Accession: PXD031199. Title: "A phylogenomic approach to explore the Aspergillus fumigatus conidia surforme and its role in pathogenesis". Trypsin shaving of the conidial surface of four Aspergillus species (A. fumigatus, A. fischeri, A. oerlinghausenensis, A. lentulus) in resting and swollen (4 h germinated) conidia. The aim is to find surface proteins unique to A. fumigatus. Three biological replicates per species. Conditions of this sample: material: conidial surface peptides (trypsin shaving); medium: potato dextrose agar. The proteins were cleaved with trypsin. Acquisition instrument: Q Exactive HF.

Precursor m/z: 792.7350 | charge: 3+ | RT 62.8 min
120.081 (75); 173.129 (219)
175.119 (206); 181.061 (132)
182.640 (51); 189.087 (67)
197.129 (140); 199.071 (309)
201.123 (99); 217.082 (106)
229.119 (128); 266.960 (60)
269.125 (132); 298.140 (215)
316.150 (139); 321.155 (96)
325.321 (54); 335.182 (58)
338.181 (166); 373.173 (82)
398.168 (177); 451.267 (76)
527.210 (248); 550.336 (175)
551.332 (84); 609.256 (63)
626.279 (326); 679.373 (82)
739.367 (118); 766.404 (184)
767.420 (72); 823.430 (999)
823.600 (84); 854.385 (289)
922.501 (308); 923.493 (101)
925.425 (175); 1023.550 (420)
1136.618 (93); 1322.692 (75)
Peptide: ESVPGNEEVIDAITVGSEVLYR
Certainty: confident
Calculated monoisotopic mass: 2375.1856 Da; Mass error: -1.0 ppm; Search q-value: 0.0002
Fragment ions: TV-CO internal at 173.129, y1 at 175.119, a2 at 189.087, VP internal at 197.129, b2-H2O at 199.071, TV internal at 201.123, b2 at 217.082, EV internal at 229.119, PGN internal at 269.125, b3-H2O at 298.140, b3 at 316.150, y2-NH3 at 321.155, y2 at 338.181, VGSE internal at 373.173, PGNE internal at 398.168, y3 at 451.267, PGNEE internal at 527.210, y4 at 550.336, PGNEEV internal at 626.279, y5 at 679.373, y6 at 766.404, y7 at 823.430, y8 at 922.501, y9 at 1023.550, y10 at 1136.618, y12 at 1322.692